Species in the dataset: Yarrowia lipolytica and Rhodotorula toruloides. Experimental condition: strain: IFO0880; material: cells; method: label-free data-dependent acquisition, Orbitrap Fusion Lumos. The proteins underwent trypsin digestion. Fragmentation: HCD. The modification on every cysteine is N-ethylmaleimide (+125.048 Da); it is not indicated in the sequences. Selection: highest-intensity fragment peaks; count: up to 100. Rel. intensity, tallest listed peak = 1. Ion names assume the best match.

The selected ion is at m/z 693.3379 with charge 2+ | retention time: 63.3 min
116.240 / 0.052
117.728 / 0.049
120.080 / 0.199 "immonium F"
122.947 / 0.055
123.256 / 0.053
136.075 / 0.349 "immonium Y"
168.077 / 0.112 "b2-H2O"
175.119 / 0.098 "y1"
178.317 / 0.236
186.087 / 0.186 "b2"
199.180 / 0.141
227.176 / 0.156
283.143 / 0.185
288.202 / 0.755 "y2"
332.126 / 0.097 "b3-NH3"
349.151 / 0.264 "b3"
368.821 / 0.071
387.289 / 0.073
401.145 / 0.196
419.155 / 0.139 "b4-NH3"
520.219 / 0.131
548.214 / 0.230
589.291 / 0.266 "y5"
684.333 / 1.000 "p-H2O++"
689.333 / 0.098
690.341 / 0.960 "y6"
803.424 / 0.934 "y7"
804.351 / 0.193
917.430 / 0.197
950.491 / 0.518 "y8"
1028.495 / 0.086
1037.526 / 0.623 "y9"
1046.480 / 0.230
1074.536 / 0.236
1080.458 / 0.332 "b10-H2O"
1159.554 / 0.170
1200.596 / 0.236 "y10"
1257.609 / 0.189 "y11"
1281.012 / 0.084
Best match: QGYSFLTADDIR (confidence 0.99)
Modifications: none; Elemental formula: C61H92N16O21; Bonds covered: 9 of 11; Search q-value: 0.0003; Neutral mass: 1384.661 Da; Order not shown by the fragments: A8-D10
Further peaks fit a co-eluting peptide: LLIEIDADSGPSR, 2+, precursor 693.37. Ions: b2 227.176, y8 804.351, y9 917.430, y10 1046.480, y11 1159.554